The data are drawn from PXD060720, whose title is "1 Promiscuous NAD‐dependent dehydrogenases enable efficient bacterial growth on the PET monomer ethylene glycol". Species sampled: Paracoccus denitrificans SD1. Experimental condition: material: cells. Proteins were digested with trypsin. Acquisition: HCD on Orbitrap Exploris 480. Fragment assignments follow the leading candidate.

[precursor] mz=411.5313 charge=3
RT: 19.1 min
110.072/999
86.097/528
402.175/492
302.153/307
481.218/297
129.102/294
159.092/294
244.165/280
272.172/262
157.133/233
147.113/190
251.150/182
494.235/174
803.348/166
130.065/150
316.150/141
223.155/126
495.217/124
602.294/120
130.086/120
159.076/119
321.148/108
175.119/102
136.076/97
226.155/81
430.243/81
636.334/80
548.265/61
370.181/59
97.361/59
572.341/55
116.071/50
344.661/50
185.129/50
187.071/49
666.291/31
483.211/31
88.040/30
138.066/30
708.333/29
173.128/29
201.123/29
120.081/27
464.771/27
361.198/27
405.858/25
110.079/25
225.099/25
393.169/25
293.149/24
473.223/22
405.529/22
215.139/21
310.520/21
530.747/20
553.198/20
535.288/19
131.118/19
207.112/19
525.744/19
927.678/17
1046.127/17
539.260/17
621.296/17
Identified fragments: 147.11 (y1 +K); 244.17 (y2 +P); 430.24 (y3 +W); 602.29 (y5 +GD); 370.18 (y6++ +H); 548.27 (y9++ +LQD); 251.15 (b2 +HL); 494.24 (b4 +QD); 316.15 (b5++ +H); 344.66 (b6++ +G); 803.35 (b7 +D); 402.18 (b7++); 495.22 (b8++ +W); 129.10 (y1-H2O); 130.09 (y1-NH3); 226.16 (y2-H2O); 207.11 (y3-NH3++); 483.21 (y8-NH3++); 539.26 (y9-H2O++); 361.20 (b3-H2O); 393.17 (b7-H2O++); 223.16 (a2); 405.53 (precursor-H2O+++); 405.86 (precursor-NH3+++); 86.10 (immonium L/I); 88.04 (immonium D); 110.07 (immonium H); 159.09 (immonium W)
Candidate peptides:
1) HLQDHGDWPK (prob. 99%)
Elemental formula: C55H77N17O16 | Precursor error: -1.1 ppm | Share of listed intensity explained: 65% | Bonds covered: 8 of 9 | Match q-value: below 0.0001 | Protein match: Cobaltochelatase CobN subunit (Pden_2532, A1B525) | Taxon: Paracoccus denitrificans | Residues the ladder does not order: Q3-D4